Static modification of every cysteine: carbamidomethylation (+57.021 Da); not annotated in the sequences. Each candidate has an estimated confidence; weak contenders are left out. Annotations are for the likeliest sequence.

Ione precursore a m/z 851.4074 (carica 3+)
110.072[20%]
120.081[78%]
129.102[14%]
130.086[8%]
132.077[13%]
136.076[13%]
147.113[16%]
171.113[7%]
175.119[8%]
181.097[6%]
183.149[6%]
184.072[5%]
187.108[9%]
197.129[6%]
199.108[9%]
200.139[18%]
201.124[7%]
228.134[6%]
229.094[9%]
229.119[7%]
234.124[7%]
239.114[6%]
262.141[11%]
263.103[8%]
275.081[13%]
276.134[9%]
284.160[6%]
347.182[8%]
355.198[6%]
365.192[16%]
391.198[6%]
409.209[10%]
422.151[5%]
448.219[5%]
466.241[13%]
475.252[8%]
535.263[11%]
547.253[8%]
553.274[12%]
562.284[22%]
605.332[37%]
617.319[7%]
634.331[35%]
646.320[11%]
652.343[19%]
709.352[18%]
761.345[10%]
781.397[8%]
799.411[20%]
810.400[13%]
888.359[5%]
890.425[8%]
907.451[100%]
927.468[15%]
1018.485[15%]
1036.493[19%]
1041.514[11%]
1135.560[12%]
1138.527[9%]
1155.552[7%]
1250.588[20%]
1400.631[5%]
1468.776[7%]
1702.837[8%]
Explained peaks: 147.113: y1 +K, 262.141: y2 +D, 475.252: y4 +NV, 562.284: y5 +S, 709.352: y6 +F, 810.400: y7 +T, 907.451: y8 +P, 1036.493: y9 +E, 1135.560: y10 +V, 1250.588: y11 +D, 228.134: b2 +NI, 365.192: b3 +H, 466.241: b4 +T, 553.274: b5 +S, 652.343: b6 +V, 799.411: b7 +F, 927.468: b8 +Q, 1041.514: b9 +N, 1155.552: b10 +N, 129.102: y1-H2O, 130.086: y1-NH3, 890.425: y8-NH3, 1018.485: y9-H2O, 347.182: b3-H2O, 535.263: b5-H2O, 634.331: b6-H2O, 781.397: b7-H2O, 391.198: b7-H2O++, 1138.527: b10-NH3, 1400.631: b12-NH3, 200.139: a2, 171.113: internal-PT-CO, 181.097: internal-PT-H2O, 187.108: internal-SV, 199.108: internal-PT, 201.124: internal-VE-CO, 229.094: internal-NN, 229.119: internal-VE, 239.114: internal-HT, 263.103: internal-FD, 276.134: internal-FQ, 448.219: internal-FSNV, 547.253: internal-PTFSN, 646.320: internal-PTFSNV, 110.072: imm(H), 120.081: imm(F)
Top candidate: NIHTSVFQNNFDVEPTFSNVDK 0.99
Modified residues: none
Monoisotopic mass: 2551.1979 Da
Precursor error: +1.0 ppm
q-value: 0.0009
Taxon: Spodoptera frugiperda
Precursor neutral mass: 2551.200 Da

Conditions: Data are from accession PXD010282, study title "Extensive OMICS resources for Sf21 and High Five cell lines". Organisms in this study: Spodoptera frugiperda and Trichoplusia ni. The sample: strain: Sf21; material: cells; extract: tryptic peptides, high pH reversed-phase prefractionated; method: MaxQuant Andromeda peak list, HCD FTMS. Digestion enzyme: trypsin. The software merged each recognised isotope cluster into one peak at charge 1.